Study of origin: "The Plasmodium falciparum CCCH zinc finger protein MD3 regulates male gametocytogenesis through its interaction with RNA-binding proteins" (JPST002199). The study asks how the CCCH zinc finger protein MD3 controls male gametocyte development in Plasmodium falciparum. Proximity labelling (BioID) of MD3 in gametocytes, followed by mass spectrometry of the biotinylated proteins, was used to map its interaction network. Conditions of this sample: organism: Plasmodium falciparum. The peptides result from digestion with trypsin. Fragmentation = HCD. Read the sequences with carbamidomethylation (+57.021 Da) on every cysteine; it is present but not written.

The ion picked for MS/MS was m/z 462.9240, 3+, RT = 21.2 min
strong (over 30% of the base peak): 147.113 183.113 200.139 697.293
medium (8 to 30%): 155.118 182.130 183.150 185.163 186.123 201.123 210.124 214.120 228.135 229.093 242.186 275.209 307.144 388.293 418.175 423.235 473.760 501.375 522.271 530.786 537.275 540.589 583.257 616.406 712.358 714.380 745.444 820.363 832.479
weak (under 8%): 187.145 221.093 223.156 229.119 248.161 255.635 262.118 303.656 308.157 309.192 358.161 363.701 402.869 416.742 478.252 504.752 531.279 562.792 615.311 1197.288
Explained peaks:
mz,ion
200.139,a2
147.113,y1
616.406,y5
275.209,y2
242.186,int. LK
228.135,b2
832.479,y7
388.293,y3
537.275,b5-18
423.235,b4-18
745.444,y6
210.124,b2-18
201.123,int. DI-28
501.375,y4
530.786,y9^2
522.271,y9-17^2
214.120,int. VN
473.760,y8^2
229.093,int. NN
186.123,int. VN-28
229.119,int. DI
309.192,b3-18
358.161,int. EDI
416.742,y7^2
Proposed peptide: QVVNNSEDILKK (confident, 99%)
Modified residues: none
Molecular formula: C59H103N17O21
Calculated mass: 1385.7514 Da
Share of listed intensity explained: 53%
Precursor neutral mass: 1385.750 Da
Stretches of unproven order: Q1-V2